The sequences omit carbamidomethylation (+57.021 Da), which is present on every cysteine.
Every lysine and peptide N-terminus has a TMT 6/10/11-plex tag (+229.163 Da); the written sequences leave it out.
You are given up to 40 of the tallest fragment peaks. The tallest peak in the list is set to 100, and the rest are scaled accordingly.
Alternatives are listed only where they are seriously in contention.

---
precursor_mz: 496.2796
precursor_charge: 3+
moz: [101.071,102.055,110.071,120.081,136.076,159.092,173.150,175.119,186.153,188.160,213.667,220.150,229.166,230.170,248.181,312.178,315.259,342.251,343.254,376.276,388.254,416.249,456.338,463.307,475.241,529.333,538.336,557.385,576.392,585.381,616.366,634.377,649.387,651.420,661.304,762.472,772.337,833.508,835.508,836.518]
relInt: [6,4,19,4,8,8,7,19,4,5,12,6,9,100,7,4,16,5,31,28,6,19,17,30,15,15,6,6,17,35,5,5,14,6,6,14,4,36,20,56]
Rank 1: LLEIQADYHR
Posterior probability: 0.99
Competing matches: none found
Molecular formula: C64[13C]4H108N17[15N]O19
Theoretical neutral mass: 1485.8143 Da
Intensity explained: 46%
Backbone bonds with an ion: 7 of 9
Neutral mass: 1485.817 Da
Order not shown by the fragments: I4-Q5, A6-D7
Labelled peaks: 175.119 is y1 +R; 312.178 is y2 +H; 475.241 is y3 +Y; 661.304 is y5 +AD; 343.254 is b1 +L; 456.338 is b2 +L; 585.381 is b3 +E; 772.337 is y6-NH3; 315.259 is a1; 557.385 is a3; 101.071 is immonium Q; 102.055 is immonium E; 110.071 is immonium H; 136.076 is immonium Y; 230.170 is tag ion

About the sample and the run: The biological material was derived from Homo sapiens. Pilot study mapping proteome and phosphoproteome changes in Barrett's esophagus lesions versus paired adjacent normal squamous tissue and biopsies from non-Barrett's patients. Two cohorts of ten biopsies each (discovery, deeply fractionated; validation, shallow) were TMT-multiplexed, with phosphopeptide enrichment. Experimental condition: material: esophageal biopsy; multiplexed: Barrett's esophagus, paired adjacent normal and non-Barrett's control biopsies. Digestion of the proteins employed trypsin. Measured on Q Exactive HF-X. Peaks come from MaxQuant's processed lists, in which most multiply charged fragments are given as 1+.